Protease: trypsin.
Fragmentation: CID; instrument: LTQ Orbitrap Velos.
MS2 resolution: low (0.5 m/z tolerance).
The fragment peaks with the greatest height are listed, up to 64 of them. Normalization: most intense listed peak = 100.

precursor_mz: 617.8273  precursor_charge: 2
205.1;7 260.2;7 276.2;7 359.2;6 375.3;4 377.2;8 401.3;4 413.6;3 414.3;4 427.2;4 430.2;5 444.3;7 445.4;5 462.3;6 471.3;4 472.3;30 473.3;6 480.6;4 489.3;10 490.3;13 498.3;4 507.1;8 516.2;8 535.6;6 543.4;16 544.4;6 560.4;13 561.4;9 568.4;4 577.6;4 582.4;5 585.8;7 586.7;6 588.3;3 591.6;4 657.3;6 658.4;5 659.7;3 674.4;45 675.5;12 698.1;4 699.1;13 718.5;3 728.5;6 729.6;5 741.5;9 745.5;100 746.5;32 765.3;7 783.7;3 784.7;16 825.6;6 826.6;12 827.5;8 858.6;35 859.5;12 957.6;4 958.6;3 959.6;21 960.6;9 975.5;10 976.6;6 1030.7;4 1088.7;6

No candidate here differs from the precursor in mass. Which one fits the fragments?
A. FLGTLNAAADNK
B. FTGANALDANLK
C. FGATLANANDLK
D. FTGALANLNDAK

Answer: C (FGATLANANDLK). Matching b and y ions: 3 for A, 10 for B, 20 for C and 11 for D.

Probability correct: 0.99
Assigned peaks:
y2: 260.2
y3: 375.3
y4: 489.3
y5: 560.4
y6: 674.4
y7: 745.5
y8: 858.6
y9: 959.6
y10: 1030.7
b2: 205.1
b3: 276.2
b4: 377.2
b5: 490.3
b6: 561.4
b7: 675.5
b10: 975.5
b11: 1088.7
b4-H2O: 359.2
b5-H2O: 472.3
a5: 462.3
a8: 718.5
b6-H2O or y5-NH3: 543.4
y8 isotope: 859.5
y9 isotope: 960.6
b10 isotope: 976.6